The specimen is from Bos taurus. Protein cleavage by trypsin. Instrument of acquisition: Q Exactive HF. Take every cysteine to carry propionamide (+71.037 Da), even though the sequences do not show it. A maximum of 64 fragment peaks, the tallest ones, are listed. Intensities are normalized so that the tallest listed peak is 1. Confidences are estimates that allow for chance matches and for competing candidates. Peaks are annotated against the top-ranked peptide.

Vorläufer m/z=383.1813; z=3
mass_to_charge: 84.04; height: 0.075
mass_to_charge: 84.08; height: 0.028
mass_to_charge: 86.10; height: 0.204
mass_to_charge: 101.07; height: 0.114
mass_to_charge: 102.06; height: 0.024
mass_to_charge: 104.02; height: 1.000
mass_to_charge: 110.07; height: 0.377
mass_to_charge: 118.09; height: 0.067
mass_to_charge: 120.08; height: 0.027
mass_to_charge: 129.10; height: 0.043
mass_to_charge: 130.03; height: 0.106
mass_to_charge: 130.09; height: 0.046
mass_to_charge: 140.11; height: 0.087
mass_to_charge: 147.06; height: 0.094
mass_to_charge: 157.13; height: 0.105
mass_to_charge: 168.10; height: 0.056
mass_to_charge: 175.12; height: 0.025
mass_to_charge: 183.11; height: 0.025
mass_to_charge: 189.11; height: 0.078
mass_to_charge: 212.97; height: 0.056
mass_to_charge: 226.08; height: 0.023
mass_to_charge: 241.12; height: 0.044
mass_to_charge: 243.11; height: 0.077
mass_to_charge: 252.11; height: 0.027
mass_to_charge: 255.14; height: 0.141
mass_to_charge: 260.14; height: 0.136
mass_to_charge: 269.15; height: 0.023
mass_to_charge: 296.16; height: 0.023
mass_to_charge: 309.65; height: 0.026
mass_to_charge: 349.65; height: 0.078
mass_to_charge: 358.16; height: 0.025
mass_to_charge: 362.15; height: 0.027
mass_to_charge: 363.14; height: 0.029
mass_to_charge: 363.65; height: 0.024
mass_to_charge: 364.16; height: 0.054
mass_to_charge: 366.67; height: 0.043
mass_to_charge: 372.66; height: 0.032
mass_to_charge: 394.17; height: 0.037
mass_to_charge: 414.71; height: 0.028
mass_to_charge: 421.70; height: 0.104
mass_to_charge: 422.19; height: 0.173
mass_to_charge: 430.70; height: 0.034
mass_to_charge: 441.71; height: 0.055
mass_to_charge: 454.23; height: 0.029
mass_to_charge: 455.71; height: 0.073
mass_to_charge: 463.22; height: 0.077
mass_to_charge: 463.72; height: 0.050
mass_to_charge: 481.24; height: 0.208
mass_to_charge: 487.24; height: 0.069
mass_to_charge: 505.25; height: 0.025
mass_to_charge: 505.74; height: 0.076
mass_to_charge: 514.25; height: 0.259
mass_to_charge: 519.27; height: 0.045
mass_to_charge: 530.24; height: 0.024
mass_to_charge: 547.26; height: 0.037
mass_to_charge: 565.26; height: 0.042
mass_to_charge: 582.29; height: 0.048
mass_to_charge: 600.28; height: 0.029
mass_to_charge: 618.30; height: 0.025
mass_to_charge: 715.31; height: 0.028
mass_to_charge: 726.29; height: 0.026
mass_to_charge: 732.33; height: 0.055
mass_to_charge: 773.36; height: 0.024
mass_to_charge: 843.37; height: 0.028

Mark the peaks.
84.04 imm E-H2O; 86.10 imm L/I; 101.07 imm Q; 102.06 imm E; 110.07 imm H; 118.09 y1; 147.06 a1; 241.12 y4++; 255.14 y2; 260.14 a2; 309.65 y5++; 358.16 y6-NH3++; 364.16 int HPE; 366.67 y6++; 421.70 y7-H2O++; 422.19 y7-NH3++; 430.70 y7++; 463.22 y4-H2O; 481.24 y4; 487.24 y8++; 530.24 b4; 600.28 y5-H2O; 618.30 y5; 715.31 y6-NH3; 732.33 y6; 843.37 y7-NH3

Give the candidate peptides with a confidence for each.
* CLQNHPEHV [99%]

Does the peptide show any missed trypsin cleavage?
None were missed.

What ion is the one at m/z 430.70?
At m/z 430.70: y7++, corresponding to the last 7 residues (QNHPEHV), charge 2+.

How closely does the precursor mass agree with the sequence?
Taking 383.1820 as the calculated m/z, the error equals -1.7 ppm.

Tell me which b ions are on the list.
b4.